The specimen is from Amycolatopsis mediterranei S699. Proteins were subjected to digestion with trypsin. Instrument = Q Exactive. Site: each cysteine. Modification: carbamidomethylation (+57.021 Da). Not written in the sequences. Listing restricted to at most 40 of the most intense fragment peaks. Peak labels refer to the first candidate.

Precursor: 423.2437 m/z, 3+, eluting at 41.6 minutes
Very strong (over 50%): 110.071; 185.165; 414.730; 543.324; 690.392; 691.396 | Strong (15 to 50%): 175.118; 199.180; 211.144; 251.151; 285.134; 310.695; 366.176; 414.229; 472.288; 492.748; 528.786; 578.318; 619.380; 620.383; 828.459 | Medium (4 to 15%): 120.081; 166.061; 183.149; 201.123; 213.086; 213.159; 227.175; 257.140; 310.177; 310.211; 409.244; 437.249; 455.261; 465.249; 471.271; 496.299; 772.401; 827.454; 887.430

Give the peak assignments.
175.118 y1+, 472.288 y4+, 543.324 y5+, 690.392 y6+, 827.454 y7+, 414.229 y7++, 213.159 b2+, 455.261 y4-NH3+, 310.177 b3-H2O+, 185.165 a2+, 201.123 internal-SI, 251.151 internal-IH, 257.140 internal-HF-CO, 285.134 internal-HF, 366.176 internal-DIH, 110.071 immonium H, 120.081 immonium F

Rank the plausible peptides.
IVDIHFAPSIR (confidence 99%)

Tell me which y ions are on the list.
y1, y4, y5, y6 and y7.

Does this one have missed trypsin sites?
Zero missed sites.